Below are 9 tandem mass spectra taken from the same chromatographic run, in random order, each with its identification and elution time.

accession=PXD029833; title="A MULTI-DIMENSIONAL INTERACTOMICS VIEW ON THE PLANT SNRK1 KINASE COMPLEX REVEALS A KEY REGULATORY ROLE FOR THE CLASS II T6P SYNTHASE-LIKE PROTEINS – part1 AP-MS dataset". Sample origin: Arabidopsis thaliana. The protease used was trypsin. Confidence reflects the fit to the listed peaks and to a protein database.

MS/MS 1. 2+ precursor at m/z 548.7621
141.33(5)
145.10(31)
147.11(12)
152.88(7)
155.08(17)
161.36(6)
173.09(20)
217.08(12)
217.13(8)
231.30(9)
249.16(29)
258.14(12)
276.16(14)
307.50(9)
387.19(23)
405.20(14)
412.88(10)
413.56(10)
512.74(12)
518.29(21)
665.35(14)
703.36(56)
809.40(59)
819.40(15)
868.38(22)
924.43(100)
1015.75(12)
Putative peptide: ATDGSFIEEK
Confidence: 99%
Also possible: none
Marked peaks: 147.11 is y1 +K | 276.16 is y2 +E | 405.20 is y3 +E | 518.29 is y4 +I | 665.35 is y5 +F | 809.40 is y7 +GS | 924.43 is y8 +D | 173.09 is b2 +AT | 258.14 is y2-18 | 387.19 is y3-18 | 155.08 is b2-18 | 145.10 is a2 | 217.08 is int TD
tR = 21.4 min

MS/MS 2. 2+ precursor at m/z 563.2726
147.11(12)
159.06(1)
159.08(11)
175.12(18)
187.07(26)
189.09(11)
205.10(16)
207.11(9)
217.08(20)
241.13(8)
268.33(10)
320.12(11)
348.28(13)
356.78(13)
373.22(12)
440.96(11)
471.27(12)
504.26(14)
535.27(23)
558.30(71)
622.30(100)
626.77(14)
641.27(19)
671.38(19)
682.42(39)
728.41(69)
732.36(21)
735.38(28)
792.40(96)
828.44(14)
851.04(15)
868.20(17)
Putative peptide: ADFGLSNVM[Oxidation]R
Confidence: 99%
Also possible: none
Marked peaks: 175.12 is y1 +R | 535.27 is y4 +NVM[Oxidation] | 622.30 is y5 +S | 735.38 is y6 +L | 792.40 is y7 +G | 187.07 is b2 +AD | 558.30 is y5-64 | 728.41 is y7-64 | 159.08 is a2 | 320.12 is int DFG
tR = 30.2 min

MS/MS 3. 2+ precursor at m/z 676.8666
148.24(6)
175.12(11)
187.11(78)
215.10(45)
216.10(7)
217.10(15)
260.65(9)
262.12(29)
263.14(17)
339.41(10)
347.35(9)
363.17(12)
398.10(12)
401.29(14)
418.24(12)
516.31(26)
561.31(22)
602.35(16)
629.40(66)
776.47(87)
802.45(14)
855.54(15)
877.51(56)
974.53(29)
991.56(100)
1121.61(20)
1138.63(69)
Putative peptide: DVFNTFIDLLR
Confidence: 99%
Also possible: none
Marked peaks: 175.12 is y1 +R | 401.29 is y3 +LL | 516.31 is y4 +D | 629.40 is y5 +I | 776.47 is y6 +F | 877.51 is y7 +T | 991.56 is y8 +N | 1138.63 is y9 +F | 215.10 is b2 +DV | 974.53 is y8-17 | 1121.61 is y9-17 | 561.31 is y9-17(2+) | 187.11 is a2 | 262.12 is int FN | 363.17 is int FNT
tR = 50.7 min

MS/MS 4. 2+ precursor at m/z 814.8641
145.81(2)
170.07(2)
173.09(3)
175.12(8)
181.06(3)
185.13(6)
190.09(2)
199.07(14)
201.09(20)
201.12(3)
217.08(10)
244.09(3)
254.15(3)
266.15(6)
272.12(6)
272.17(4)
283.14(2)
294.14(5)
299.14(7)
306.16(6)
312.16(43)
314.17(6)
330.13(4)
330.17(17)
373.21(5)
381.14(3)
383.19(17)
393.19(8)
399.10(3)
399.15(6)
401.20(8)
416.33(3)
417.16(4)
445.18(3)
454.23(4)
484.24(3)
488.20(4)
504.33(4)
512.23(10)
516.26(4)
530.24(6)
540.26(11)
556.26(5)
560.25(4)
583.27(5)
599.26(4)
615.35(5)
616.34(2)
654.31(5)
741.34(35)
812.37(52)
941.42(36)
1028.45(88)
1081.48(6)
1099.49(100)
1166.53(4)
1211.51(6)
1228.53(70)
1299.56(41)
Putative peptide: ESLAEASEASNFSMR
Confidence: 99%
Also possible: none
Marked peaks: 175.12 is y1 +R | 306.16 is y2 +M | 393.19 is y3 +S | 540.26 is y4 +F | 654.31 is y5 +N | 741.34 is y6 +S | 812.37 is y7 +A | 941.42 is y8 +E | 1028.45 is y9 +S | 1099.49 is y10 +A | 1228.53 is y11 +E | 1299.56 is y12 +A | 217.08 is b2 +ES | 330.17 is b3 +L | 401.20 is b4 +A | 530.24 is b5 +E | 1081.48 is y10-18 | 1211.51 is y11-17 | 199.07 is b2-18 | 312.16 is b3-18 | 383.19 is b4-18 | 512.23 is b5-18 | 583.27 is b6-18 | 373.21 is a4 | 173.09 is int AE-28 | 185.13 is int LA | 201.09 is int AE | 201.12 is int SL | 272.12 is int AEA | 314.17 is int LAE | 417.16 is int EASE
tR = 32.4 min

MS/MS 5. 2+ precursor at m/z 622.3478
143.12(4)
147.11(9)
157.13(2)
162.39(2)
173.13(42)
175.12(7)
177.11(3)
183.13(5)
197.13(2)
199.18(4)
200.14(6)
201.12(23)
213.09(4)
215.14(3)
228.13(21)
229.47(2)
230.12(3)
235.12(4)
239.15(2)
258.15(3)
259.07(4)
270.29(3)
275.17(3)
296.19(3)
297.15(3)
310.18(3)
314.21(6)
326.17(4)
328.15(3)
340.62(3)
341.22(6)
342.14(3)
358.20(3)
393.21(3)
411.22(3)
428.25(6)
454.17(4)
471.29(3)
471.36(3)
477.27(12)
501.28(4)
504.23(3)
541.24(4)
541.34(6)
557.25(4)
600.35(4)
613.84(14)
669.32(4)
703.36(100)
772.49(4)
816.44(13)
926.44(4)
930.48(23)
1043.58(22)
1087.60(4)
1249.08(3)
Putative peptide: SILNLPETQTK
Confidence: 98%
Also possible: none
Marked peaks: 147.11 is y1 +K | 477.27 is y4 +TQT | 703.36 is y6 +PE | 816.44 is y7 +L | 930.48 is y8 +N | 1043.58 is y9 +L | 201.12 is b2 +SI | 314.21 is b3 +L | 428.25 is b4 +N | 541.34 is b5 +L | 358.20 is y3-18 | 296.19 is b3-18 | 411.22 is b4-17 | 173.13 is a2 | 613.84 is precursor-17(2+) | 200.14 is int LN-28 | 228.13 is int LN | 230.12 is int TQ | 328.15 is int PET | 341.22 is int ILN | 557.25 is int PETQT
tR = 34.3 min

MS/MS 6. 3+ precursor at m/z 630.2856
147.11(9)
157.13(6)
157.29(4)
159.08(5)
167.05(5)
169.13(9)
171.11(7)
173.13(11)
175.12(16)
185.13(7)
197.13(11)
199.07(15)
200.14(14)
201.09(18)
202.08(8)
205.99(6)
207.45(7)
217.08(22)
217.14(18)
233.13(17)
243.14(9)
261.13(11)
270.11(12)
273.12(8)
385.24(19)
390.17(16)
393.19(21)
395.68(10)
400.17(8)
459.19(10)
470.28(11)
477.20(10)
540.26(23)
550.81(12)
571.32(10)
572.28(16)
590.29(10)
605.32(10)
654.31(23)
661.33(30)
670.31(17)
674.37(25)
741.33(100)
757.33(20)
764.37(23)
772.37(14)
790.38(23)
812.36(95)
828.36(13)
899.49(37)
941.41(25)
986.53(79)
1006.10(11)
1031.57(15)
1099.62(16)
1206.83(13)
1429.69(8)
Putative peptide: M[Oxidation]LESLAEASEASNFSMR
Confidence: 99%
Also possible: none
Marked peaks: 175.12 is y1 +R | 393.19 is y3 +SM | 540.26 is y4 +F | 654.31 is y5 +N | 741.33 is y6 +S | 812.36 is y7 +A | 941.41 is y8 +E | 261.13 is b2 +M[Oxidation]L | 390.17 is b3 +E | 477.20 is b4 +S | 590.29 is b5 +L | 661.33 is b6 +A | 790.38 is b7 +E | 197.13 is b2-64 | 459.19 is b4-18 | 572.28 is b5-18 | 233.13 is a2 | 157.13 is int LA-28 | 159.08 is int AS | 185.13 is int LA | 199.07 is int ES-18 | 201.09 is int AE | 202.08 is int SN | 217.08 is int ES | 243.14 is int LE | 273.12 is int ASN
tR = 36.6 min

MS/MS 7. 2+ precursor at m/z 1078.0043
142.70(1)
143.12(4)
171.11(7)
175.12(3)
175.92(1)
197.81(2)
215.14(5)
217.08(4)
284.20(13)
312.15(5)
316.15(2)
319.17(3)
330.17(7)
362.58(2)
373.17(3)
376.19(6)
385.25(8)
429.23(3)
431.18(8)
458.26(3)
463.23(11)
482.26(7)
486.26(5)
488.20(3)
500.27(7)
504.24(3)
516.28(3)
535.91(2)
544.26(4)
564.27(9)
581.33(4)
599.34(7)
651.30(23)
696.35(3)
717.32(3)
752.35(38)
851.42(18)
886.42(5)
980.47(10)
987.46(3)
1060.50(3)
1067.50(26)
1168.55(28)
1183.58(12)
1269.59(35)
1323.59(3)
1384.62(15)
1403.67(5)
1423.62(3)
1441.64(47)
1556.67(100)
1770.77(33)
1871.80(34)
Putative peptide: GIITDVDGDTTSEVTSTSGGSR
Confidence: 99%
Also possible: none
Marked peaks: 175.12 is y1 +R | 319.17 is y3 +GS | 376.19 is y4 +G | 463.23 is y5 +S | 564.27 is y6 +T | 651.30 is y7 +S | 752.35 is y8 +T | 851.42 is y9 +V | 980.47 is y10 +E | 1067.50 is y11 +S | 1168.55 is y12 +T | 1269.59 is y13 +T | 1384.62 is y14 +D | 1441.64 is y15 +G | 1556.67 is y16 +D | 1770.77 is y18 +DV | 1871.80 is y19 +T | 171.11 is b2 +GI | 284.20 is b3 +I | 385.25 is b4 +T | 500.27 is b5 +D | 599.34 is b6 +V | 886.42 is b9 +DGD | 987.46 is b10 +T | 1403.67 is b14 | 1423.62 is y15-18 | 482.26 is b5-18 | 581.33 is b6-18 | 696.35 is b7-18 | 143.12 is a2 | 215.14 is int IT | 217.08 is int TD | 312.15 is int ITD-18 | 316.15 is int TDV | 330.17 is int ITD | 429.23 is int ITDV | 431.18 is int TDVD
tR = 31.7 min

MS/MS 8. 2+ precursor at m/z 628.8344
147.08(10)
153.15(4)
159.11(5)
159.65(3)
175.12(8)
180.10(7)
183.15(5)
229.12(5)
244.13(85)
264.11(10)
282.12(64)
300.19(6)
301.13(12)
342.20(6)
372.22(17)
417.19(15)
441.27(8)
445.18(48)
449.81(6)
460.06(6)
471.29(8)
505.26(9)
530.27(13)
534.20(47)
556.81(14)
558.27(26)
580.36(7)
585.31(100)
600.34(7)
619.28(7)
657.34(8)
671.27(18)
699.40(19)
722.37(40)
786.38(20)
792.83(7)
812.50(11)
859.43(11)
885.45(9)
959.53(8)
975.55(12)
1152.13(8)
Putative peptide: SGHYIVEVKPQ
Confidence: 99%
Also possible: none
Marked peaks: 147.08 is y1 +Q | 244.13 is y2 +P | 372.22 is y3 +K | 471.29 is y4 +V | 600.34 is y5 +E | 699.40 is y6 +V | 812.50 is y7 +I | 975.55 is y8 +Y | 556.81 is y9(2+) +H | 585.31 is y10(2+) +G | 282.12 is b3 +SGH | 445.18 is b4 +Y | 558.27 is b5 +I | 657.34 is b6 +V | 786.38 is b7 +E | 885.45 is b8 +V | 264.11 is b3-18 | 417.19 is a4 | 530.27 is a5 | 229.12 is int VE | 301.13 is int HY | 342.20 is int IVE | 441.27 is int IVEV | 505.26 is int YIVE
tR = 23.9 min

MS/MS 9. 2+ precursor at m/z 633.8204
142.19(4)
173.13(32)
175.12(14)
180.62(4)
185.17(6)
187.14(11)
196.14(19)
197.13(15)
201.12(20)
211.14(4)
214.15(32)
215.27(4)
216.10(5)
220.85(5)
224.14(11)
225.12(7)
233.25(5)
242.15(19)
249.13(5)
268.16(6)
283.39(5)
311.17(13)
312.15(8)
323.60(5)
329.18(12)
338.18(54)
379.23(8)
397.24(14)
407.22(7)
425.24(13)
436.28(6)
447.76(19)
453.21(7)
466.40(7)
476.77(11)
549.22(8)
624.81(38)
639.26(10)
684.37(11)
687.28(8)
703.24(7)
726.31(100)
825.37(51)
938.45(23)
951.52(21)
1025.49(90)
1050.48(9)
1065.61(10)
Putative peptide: QLSLVSADDYR
Confidence: 99%
Also possible: none
Marked peaks: 175.12 is y1 +R | 338.18 is y2 +Y | 453.21 is y3 +D | 639.26 is y5 +AD | 726.31 is y6 +S | 825.37 is y7 +V | 938.45 is y8 +L | 1025.49 is y9 +S | 242.15 is b2 +QL | 329.18 is b3 +S | 224.14 is b2-18 | 225.12 is b2-17 | 311.17 is b3-18 | 312.15 is b3-17 | 425.24 is b4-17 | 214.15 is a2 | 624.81 is precursor-18(2+) | 173.13 is int LS-28 | 201.12 is int LS
tR = 32.4 min